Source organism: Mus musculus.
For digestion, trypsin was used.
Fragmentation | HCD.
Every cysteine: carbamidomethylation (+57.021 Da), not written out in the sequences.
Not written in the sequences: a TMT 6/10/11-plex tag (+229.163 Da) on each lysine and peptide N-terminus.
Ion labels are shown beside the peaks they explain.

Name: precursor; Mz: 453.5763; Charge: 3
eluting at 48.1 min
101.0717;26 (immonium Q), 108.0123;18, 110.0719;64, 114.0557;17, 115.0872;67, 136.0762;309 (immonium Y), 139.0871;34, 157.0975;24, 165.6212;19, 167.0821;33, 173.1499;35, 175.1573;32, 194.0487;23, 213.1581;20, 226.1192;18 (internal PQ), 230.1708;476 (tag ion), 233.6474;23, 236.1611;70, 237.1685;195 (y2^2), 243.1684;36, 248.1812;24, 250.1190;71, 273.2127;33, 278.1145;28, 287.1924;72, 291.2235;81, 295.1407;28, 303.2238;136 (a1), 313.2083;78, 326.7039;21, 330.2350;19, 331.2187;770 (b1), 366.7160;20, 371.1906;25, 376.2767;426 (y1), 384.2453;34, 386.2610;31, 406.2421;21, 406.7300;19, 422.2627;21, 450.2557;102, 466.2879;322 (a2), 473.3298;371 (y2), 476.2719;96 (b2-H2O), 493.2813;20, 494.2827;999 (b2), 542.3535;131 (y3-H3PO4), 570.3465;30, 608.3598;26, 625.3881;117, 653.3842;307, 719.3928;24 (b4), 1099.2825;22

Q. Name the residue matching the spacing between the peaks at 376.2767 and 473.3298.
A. Spacing 97.0531 -> proline (P), residue mass 97.0528.

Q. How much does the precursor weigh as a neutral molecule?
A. With 1.00728 as the proton mass, (m/z − 1.00728) × 3 = 1357.707 Da.

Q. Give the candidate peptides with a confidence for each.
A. TYPQS(ph)PK
Estimated confidence: confident

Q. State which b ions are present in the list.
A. b1, b2 and b4.

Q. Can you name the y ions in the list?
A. y1 and y2.

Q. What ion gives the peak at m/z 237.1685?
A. The ion y2^2 gives the peak at m/z 237.1685; it corresponds to the last 2 residues (PK), charge 2+.

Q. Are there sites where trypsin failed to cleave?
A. Zero missed sites.